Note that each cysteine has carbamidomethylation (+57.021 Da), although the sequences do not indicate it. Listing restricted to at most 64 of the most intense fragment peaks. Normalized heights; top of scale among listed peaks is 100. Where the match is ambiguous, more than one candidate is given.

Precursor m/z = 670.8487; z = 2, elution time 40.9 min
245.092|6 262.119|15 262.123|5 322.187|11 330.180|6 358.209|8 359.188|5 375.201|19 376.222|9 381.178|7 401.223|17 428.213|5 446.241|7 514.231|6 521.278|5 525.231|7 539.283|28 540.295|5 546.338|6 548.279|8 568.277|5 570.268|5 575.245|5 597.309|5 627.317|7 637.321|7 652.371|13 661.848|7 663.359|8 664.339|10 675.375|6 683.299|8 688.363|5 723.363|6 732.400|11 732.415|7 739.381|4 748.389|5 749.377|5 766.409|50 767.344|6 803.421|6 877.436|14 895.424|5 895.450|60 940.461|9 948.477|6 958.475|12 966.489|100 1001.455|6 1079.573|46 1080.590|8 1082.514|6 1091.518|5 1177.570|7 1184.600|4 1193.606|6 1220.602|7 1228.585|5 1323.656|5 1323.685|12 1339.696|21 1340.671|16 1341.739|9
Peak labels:
- y8, 966.489
- y7, 895.450
- y6, 766.409
- y9, 1079.573
- y4, 539.283
- b3, 375.201
- b2, 262.119
- y7-H2O, 877.436
- y5, 652.371
- y3, 376.222
- y3-H2O, 358.209
- b4, 446.241
- b10-NH3, 1177.570
- prec-H2O^2, 661.848
- y8-H2O, 948.477
- b2-NH3, 245.092
- y10, 1193.606
- internal-NLAE, 428.213
- y3-NH3, 359.188
- y10^2, 597.309
- y4-H2O, 521.278
- y6-H2O, 748.389
- y9^2, 540.295
- y6-NH3, 749.377
Candidate sequences:
* FNLAENLYQTK (almost certain)
PTMs: none | Elemental formula: C61H93N15O19 | Calculated mass: 1339.6772 Da | Bonds covered: 8 of 10 | Neutral mass: 1339.683 Da

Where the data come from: The material is from Chryseobacterium nematophagum. Recorded for this sample: material: culture supernatant (secreted proteins); genotype: wild type; time: overnight culture; extract: TCA precipitation. The digestion used trypsin. Acquisition instrument: timsTOF HT.